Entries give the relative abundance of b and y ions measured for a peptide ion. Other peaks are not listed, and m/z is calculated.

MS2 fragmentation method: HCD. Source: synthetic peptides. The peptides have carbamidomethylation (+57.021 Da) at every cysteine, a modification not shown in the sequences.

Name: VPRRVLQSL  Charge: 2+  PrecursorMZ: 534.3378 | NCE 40
132.102/75 (y1)
197.128/12 (b2)
219.134/92 (y2)
255.169/46 (b4^2)
304.703/14 (b5^2)
347.193/8 (y3)
353.230/34 (b3)
361.245/47 (b6^2)
425.275/49 (b7^2)
436.277/8 (y7^2)
460.277/25 (y4)
468.791/56 (b8^2)
484.804/100 (y8^2)
509.331/10 (b4)
715.446/36 (y6)
721.483/20 (b6)
871.547/7 (y7)
968.600/10 (y8)

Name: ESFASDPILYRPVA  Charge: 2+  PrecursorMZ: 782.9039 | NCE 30
286.176/7 (y3)
435.187/2 (b4)
442.277/14 (y4)
464.784/9 (y8^2)
522.219/2 (b5)
605.341/23 (y5)
637.246/5 (b6)
718.425/22 (y6)
831.509/6 (y7)
847.383/2 (b8)
928.561/100 (y8)
960.467/2 (b9)
1043.588/19 (y9)
1130.620/30 (y10)
1279.632/4 (b11)

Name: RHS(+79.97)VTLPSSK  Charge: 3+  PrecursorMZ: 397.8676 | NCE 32
147.113/12 (y1)
147.587/6 (b2^2)
209.618/19 (y4^2)
231.086/4 (b3^2)
234.145/29 (y2)
280.621/2 (b4^2)
294.167/29 (b2)
321.177/32 (y3)
418.230/100 (y4)
461.166/1 (b3)
531.314/11 (y5)
632.361/10 (y6)
661.282/2 (b5)

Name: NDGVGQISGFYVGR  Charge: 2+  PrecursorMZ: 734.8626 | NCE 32
175.119/6 (y1)
230.077/100 (b2)
232.140/22 (y2)
287.099/85 (b3)
331.209/10 (y3)
386.167/14 (b4)
443.188/4 (b5)
494.272/15 (y4)
571.247/5 (b6)
641.341/5 (y5)
684.331/2 (b7)
698.362/25 (y6)
785.394/78 (y7)
898.478/42 (y8)
1026.537/13 (y9)
1083.558/90 (y10)
1182.627/7 (y11)
1239.648/7 (y12)

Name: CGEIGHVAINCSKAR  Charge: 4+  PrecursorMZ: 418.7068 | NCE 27
175.119/25 (y1)
218.059/13 (b2)
231.145/8 (y4^2)
246.156/12 (y2)
311.160/17 (y5^2)
327.637/22 (b6^2)
347.102/17 (b3)
368.182/35 (y6^2)
374.251/18 (y3)
385.873/43 (y10^3)
404.880/73 (y11^3)
412.690/7 (b8^2)
424.724/35 (y7^2)
442.575/57 (y12^3)
460.243/100 (y8^2)
461.283/37 (y4)
485.589/13 (y13^3)
504.596/96 (y14^3)
509.777/65 (y9^2)
517.208/10 (b5)
578.306/27 (y10^2)
606.817/34 (y11^2)
621.314/27 (y5)
654.266/13 (b6)
735.357/46 (y6)
848.441/14 (y7)
919.478/13 (y8)

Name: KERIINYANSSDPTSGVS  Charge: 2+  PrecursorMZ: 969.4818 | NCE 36
106.050/2 (y1)
205.118/16 (y2)
258.145/8 (b2)
414.246/61 (b3)
450.219/5 (y5)
527.330/11 (b4)
547.272/94 (y6)
551.804/11 (b9^2)
595.320/9 (b10^2)
640.414/32 (b5)
662.299/6 (y7)
696.349/65 (b12^2)
744.876/6 (b13^2)
754.457/36 (b6)
795.400/13 (b14^2)
838.916/6 (b15^2)
867.426/15 (b16^2)
916.961/9 (b17^2)
917.520/29 (b7)
988.557/30 (b8)
1102.600/29 (b9)
1189.632/9 (b10)
1276.664/12 (b11)
1391.691/100 (b12)

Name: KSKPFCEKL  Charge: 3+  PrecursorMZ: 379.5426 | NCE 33
132.102/45 (y1)
216.134/59 (b2)
260.197/32 (y2)
344.229/9 (b3)
389.239/9 (y3)
397.199/36 (y6^2)
461.247/5 (y7^2)
504.763/9 (y8^2)
549.270/45 (y4)
696.339/27 (y5)
748.381/5 (b6)
793.391/100 (y6)
877.424/9 (b7)

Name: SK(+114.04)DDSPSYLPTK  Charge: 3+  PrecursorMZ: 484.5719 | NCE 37
147.113/20 (y1)
223.106/4 (b3^2)
248.160/22 (y2)
330.177/3 (b2)
345.213/100 (y3)
403.226/6 (y7^2)
445.204/6 (b3)
458.297/16 (y4)
560.231/7 (b4)
621.361/9 (y5)
647.263/17 (b5)
708.393/21 (y6)
805.445/6 (y7)
831.348/2 (b7)
994.411/1 (b8)

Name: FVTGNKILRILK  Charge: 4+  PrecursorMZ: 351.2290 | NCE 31
147.113/65 (y1)
247.144/15 (b2)
260.197/19 (y2)
321.737/18 (y5^2)
333.234/8 (y8^3)
352.241/25 (y9^3)
373.281/6 (y3)
378.279/30 (y6^2)
385.924/60 (y10^3)
442.326/24 (y7^2)
499.348/20 (y8^2)
527.858/69 (y9^2)
529.382/15 (y4)
578.382/100 (y10^2)
642.466/83 (y5)
755.550/85 (y6)
883.645/16 (y7)

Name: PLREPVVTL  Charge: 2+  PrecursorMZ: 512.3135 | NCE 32
132.102/21 (y1)
211.144/2 (b2)
233.150/75 (y2)
248.648/3 (b4^2)
297.174/18 (b5^2)
332.218/2 (y3)
346.708/27 (b6^2)
367.245/5 (b3)
396.242/11 (b7^2)
446.766/7 (b8^2)
496.288/11 (b4)
593.341/6 (b5)
692.409/95 (b6)
791.477/100 (b7)
813.483/3 (y7)
892.525/13 (b8)
926.567/3 (y8)

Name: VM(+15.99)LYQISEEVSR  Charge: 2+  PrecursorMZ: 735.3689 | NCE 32
175.119/6 (y1)
247.111/100 (b2)
262.151/8 (y2)
360.195/51 (b3)
361.219/8 (y3)
490.262/10 (y4)
523.258/7 (b4)
619.305/9 (y5)
651.317/4 (b5)
685.835/1 (y11^2)
706.337/64 (y6)
764.401/2 (b6)
819.421/49 (y7)
947.479/62 (y8)
1110.543/63 (y9)
1223.627/73 (y10)

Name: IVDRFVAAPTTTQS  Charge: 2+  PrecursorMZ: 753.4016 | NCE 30
213.160/2 (b2)
335.156/6 (y3)
436.204/4 (y4)
436.753/2 (b8^2)
484.288/3 (b4)
485.279/3 (b9^2)
535.803/2 (b10^2)
631.356/3 (b5)
634.304/30 (y6)
705.341/7 (y7)
730.425/15 (b6)
801.462/26 (b7)
872.499/100 (b8)
1070.599/12 (b10)
1171.647/11 (b11)
1293.643/2 (y12)

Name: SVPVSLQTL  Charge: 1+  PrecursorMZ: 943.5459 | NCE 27
132.102/2 (y1)
187.108/1 (b2)
233.150/2 (y2)
284.160/23 (b3)
361.208/11 (y3)
383.229/7 (b4)
470.261/5 (b5)
474.292/3 (y4)
561.324/7 (y5)
583.345/6 (b6)
711.404/7 (b7)
757.445/100 (y7)
812.451/6 (b8)

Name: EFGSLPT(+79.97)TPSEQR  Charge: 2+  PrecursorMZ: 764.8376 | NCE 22
175.119/7 (y1)
303.178/4 (y2)
421.172/6 (b4)
498.213/32 (y8^2)
534.256/24 (b5)
554.755/7 (y9^2)
616.305/33 (y5)
626.782/7 (y11^2)
717.353/9 (y6)
913.370/5 (b8)
995.419/100 (y8)
1108.503/5 (y9)
1195.535/3 (y10)
1252.557/5 (y11)